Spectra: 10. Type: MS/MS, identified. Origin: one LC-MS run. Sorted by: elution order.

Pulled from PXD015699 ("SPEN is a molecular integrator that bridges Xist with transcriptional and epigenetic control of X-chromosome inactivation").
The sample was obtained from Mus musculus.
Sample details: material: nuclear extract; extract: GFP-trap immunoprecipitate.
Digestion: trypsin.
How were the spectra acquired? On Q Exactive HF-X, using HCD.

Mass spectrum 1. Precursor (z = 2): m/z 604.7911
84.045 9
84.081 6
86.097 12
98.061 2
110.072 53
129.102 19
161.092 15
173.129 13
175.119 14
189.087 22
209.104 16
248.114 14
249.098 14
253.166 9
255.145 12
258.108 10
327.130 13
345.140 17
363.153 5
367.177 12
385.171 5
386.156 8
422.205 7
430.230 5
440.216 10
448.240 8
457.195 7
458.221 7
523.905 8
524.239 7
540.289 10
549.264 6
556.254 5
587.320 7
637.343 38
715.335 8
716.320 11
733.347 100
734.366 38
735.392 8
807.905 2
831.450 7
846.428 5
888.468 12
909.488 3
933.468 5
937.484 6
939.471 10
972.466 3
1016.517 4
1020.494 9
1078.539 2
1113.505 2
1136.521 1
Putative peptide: TSSSLPSGSSNGK
P(correct): 90%
Formula: C47H81N15O22; Calculated monoisotopic mass: 1207.5681 Da; Precursor mass error: -0.3 ppm; Matched intensity: 41%; From protein: Integrator complex subunit 12 (Ints12, Q9D168); Species: Mus musculus; Residues whose order the peaks leave open: T1-S2, P6-S7, G8-K13
Annotation:
549.264,y6
733.347,y8
367.177,y8^2
846.428,y9
933.468,y10
1020.494,y11
189.087,b2
363.153,b4
129.102,y1-18
715.335,y8-18
716.320,y8-17
258.108,b3-18
345.140,b4-18
458.221,b5-18
161.092,a2
84.081,immonium K-17
86.097,immonium L/I

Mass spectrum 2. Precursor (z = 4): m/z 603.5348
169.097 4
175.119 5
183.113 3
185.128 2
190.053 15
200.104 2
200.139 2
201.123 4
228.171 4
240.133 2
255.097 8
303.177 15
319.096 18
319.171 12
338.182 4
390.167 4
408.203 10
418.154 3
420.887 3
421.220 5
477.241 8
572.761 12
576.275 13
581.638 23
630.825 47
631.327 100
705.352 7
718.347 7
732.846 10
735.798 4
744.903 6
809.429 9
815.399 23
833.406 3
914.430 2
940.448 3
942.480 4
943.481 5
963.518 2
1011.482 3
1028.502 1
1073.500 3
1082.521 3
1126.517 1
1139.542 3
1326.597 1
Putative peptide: AAEDAGPAQTRAEEAQPAAGTDQR
P(correct): 90%
Formula: C96H155N33O40; Calculated monoisotopic mass: 2410.1109 Da; Precursor mass error: -0.3 ppm; Matched intensity: 19%; From protein: RRM domain-containing protein (Hnrnpll, Q3UXJ3); Species: Mus musculus; Residues whose order the peaks leave open: A1-A12, E13-Q16, G20-D22
Annotation:
175.119,y1
303.177,y2
576.275,y5
718.347,y7
815.399,y8
408.203,y8^2
1139.542,b12
1126.517,y11-17
1326.597,y13-17
940.448,y18-17^2

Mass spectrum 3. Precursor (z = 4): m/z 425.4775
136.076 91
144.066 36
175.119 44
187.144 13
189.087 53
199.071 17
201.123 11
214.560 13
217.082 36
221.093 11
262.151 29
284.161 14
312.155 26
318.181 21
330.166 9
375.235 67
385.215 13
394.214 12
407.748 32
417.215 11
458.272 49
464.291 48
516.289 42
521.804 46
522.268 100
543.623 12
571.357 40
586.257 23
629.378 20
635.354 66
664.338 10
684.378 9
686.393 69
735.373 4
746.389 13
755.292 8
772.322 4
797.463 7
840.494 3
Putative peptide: ADRENADIIREQIR
P(correct): 90%
Formula: C69H119N25O25; Calculated monoisotopic mass: 1697.8809 Da; Precursor mass error: -0.0 ppm; Matched intensity: 20%; From protein: ATPase family AAA domain-containing protein 3A (Atad3a, Q925I1); Species: Mus musculus; Residues whose order the peaks leave open: A1-N5, I9-I13
Annotation:
175.119,y1
407.748,y6^2
464.291,y7^2
521.804,y8^2
586.257,b5
772.322,b7
684.378,y5-17
797.463,y6-17
755.292,b7-17

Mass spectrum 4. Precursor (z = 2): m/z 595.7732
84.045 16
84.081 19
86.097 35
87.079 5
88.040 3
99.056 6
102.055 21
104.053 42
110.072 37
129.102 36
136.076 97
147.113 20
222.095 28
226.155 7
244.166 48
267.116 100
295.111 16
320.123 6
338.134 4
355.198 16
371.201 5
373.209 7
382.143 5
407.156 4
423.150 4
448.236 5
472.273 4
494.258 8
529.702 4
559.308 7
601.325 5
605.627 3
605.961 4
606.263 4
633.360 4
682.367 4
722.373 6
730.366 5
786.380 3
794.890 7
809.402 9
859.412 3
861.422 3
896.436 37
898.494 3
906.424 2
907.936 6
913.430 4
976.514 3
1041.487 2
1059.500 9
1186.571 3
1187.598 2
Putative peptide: MYSSYSVEPK
P(correct): 99%
Formula: C53H79N11O18S; Calculated monoisotopic mass: 1189.5325 Da; Precursor mass error: -0.6 ppm; Matched intensity: 72%; From protein: Nucleoporin NDC1 (Ndc1, Q8VCB1); Species: Mus musculus; Residues whose order the peaks leave open: none
Annotation:
147.113,y1
244.166,y2
373.209,y3
472.273,y4
559.308,y5
722.373,y6
809.402,y7
896.436,y8
1059.500,y9
295.111,b2
382.143,b3
129.102,y1-18
226.155,y2-18
355.198,y3-18
1041.487,y9-18
267.116,a2
320.123,internal YSS-18
338.134,internal YSS
84.045,immonium E-18
84.081,immonium K-17
102.055,immonium E
104.053,immonium M
136.076,immonium Y

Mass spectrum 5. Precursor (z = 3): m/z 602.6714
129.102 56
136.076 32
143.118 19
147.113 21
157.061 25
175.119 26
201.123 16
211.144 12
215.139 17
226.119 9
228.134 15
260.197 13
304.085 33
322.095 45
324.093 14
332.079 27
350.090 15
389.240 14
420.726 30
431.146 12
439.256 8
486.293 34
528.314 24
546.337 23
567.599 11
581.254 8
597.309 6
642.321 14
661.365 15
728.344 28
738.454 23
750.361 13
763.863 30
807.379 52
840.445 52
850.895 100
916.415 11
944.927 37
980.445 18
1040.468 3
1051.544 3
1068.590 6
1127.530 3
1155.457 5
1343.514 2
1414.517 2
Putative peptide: TKQAVPIVEPQEPEIK
P(correct): 90%
Formula: C81H136N20O26; Calculated monoisotopic mass: 1804.9935 Da; Precursor mass error: -0.6 ppm; Matched intensity: 29%; From protein: Transcription factor 20 (Tcf20, Q9EPQ8); Species: Mus musculus; Residues whose order the peaks leave open: T1-V5, P6-I7, V8-E9, P10-E12
Annotation:
147.113,y1
260.197,y2
389.240,y3
486.293,y4
840.445,y7
420.726,y7^2
528.314,b5
738.454,b7
129.102,y1-18
439.256,internal PIVE
581.254,internal PQEPE

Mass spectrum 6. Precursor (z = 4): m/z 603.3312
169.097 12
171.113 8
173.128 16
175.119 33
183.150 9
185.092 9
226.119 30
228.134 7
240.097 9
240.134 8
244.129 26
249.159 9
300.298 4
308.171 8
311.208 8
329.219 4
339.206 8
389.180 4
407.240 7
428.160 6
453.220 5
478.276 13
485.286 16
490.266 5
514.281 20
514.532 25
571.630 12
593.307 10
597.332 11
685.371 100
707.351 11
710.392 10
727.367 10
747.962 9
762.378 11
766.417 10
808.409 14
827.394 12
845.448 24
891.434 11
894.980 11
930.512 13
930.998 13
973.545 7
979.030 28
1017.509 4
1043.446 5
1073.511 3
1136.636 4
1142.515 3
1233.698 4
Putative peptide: GVSLPPAVSANHSHAAAALASLGRR
P(correct): 90%
Formula: C103H172N36O31; Calculated monoisotopic mass: 2409.2989 Da; Precursor mass error: -1.3 ppm; Matched intensity: 44%; From protein: Protein TASOR (Tasor, Q69ZR9); Species: Mus musculus; Residues whose order the peaks leave open: G1-S3, P6-A7, S9-A10, N11-R24
Annotation:
175.119,y1
766.417,y15^2
845.448,y17^2
894.980,y18^2
979.030,y20^2
685.371,y21^3
244.129,b3
226.119,b3-18
339.206,b4-18
169.097,internal PA
171.113,internal AV

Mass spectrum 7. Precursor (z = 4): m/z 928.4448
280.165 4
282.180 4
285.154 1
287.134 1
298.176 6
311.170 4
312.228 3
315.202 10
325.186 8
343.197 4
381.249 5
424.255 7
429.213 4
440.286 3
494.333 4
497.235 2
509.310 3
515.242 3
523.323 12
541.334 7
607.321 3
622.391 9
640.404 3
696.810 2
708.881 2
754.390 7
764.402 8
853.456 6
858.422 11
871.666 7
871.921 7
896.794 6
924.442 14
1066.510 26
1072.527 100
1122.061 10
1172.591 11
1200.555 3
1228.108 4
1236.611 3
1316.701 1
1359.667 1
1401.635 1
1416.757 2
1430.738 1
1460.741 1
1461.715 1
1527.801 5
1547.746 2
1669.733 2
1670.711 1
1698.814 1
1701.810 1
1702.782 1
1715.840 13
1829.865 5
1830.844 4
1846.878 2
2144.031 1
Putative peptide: LDGQTPHDERQDSINAYNEPNSTKFVFMLSTR
P(correct): 90%
Formula: C159H244N46O55S; Calculated monoisotopic mass: 3709.7431 Da; Precursor mass error: +1.9 ppm; Matched intensity: 10%; From protein: SWI/SNF-related matrix-associated actin-dependent regulator of chromatin subfamily A member 5 (Smarca5, Q91ZW3); Species: Mus musculus; Residues whose order the peaks leave open: L1-T5, P6-E9, R10-D12, S13-E19, S22-F25, M28-R32
Annotation:
607.321,y5
754.390,y6
853.456,y7
1316.701,y11
1430.738,y12
1527.801,y13
764.402,y13^2
1359.667,y23^2
515.242,b5
696.810,b12^2
497.235,b5-18

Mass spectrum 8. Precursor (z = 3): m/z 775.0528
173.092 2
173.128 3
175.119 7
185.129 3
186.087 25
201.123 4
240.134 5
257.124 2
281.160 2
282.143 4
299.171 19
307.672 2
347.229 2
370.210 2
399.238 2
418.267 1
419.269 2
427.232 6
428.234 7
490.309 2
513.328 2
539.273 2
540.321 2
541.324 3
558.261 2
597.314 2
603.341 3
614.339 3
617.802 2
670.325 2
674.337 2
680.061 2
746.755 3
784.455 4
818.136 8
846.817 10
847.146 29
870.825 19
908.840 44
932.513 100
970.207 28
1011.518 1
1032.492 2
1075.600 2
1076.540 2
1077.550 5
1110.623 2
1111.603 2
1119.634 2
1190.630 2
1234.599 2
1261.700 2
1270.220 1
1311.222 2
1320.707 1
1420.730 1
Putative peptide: TAEKENVMTELTMEINKWR
P(correct): 90%
Formula: C99H163N27O33S2; Calculated monoisotopic mass: 2322.1348 Da; Precursor mass error: +0.8 ppm; Matched intensity: 7%; From protein: Hyaluronan mediated motility receptor (Hmmr, Q00547); Species: Mus musculus; Residues whose order the peaks leave open: T1-A2, K4-M8, T9-E10, M13-I15, N16-W18
Annotation:
175.119,y1
603.341,y4
1077.550,y8
539.273,y8^2
1190.630,y9
1420.730,y11
1011.518,y16^2
173.092,b2
674.337,b12^2
558.261,b10-18^2

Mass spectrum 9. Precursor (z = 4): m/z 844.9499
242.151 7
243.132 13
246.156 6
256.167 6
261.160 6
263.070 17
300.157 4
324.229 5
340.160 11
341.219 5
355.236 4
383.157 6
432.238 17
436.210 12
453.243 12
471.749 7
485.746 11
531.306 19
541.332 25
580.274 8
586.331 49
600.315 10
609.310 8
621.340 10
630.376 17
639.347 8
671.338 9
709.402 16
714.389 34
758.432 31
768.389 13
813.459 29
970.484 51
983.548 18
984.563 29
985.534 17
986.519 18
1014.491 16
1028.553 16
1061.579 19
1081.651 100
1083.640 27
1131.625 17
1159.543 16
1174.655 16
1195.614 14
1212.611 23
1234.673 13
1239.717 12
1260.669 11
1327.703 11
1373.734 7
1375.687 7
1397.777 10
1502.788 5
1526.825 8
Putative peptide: EIPTTKQEGEVPGANLSVEGTSAPLLQVVWAR
P(correct): 90%
Formula: C149H242N40O49; Calculated monoisotopic mass: 3375.7674 Da; Precursor mass error: +0.9 ppm; Matched intensity: 38%; From protein: Transcription termination factor 2 (Ttf2, Q5NC05); Species: Mus musculus; Residues whose order the peaks leave open: E1-I2, P3-V11, P12-S17, G20-T21, S22-A23, P24-L26, A31-R32
Annotation:
246.156,y2
432.238,y3
531.306,y4
630.376,y5
758.432,y6
1081.651,y9
541.332,y9^2
1239.717,y11
1397.777,y13
1526.825,y14
813.459,y15^2
243.132,b2
1212.611,b11
300.157,internal PTT
324.229,internal PLL
340.160,internal PGAN
341.219,internal LQV
355.236,internal LLQ
453.243,internal PGANL

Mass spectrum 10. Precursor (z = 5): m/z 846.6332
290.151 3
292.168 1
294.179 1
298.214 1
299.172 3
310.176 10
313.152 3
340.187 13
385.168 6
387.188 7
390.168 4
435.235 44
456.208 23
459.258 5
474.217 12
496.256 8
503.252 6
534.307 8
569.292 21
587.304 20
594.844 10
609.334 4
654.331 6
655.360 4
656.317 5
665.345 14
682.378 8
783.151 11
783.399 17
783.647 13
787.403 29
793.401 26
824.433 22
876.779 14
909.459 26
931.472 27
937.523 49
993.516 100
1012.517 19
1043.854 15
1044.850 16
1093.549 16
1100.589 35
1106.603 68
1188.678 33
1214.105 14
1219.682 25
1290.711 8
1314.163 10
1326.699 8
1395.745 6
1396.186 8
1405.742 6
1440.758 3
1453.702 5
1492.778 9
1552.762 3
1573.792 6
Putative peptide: ALVAFHQGIYPELYSILESHSFESANHPLLQQLWYK
P(correct): 90%
Formula: C200H290N48O54; Calculated monoisotopic mass: 4228.1422 Da; Precursor mass error: -3.0 ppm; Matched intensity: 31%; From protein: Homeobox protein SIX4 (Six4, Q61321); Species: Mus musculus; Residues whose order the peaks leave open: A1-G8, P11-E12, L13-Y14, S15-I16, L17-H20, S21-H27, P28-Q32, Y35-K36
Annotation:
310.176,y2
496.256,y3
609.334,y4
1188.678,y9
594.844,y9^2
654.331,y16^3
1214.105,y20^2
1314.163,y22^2
1043.854,y26^3
824.433,b8
937.523,b9
1100.589,b10
1326.699,b12
793.401,b14-17^2
299.172,internal QGI
340.187,internal PEL
390.168,internal YPE
503.252,internal IYPE
Another precursor seems to contribute: SLSDALISLQMVYPR [z=2] - y3 435.235, b5 474.217, b6 587.304, y5 665.345, y8 993.516, y9 1106.603, y10 1219.682, y12 1405.742, y13 1492.778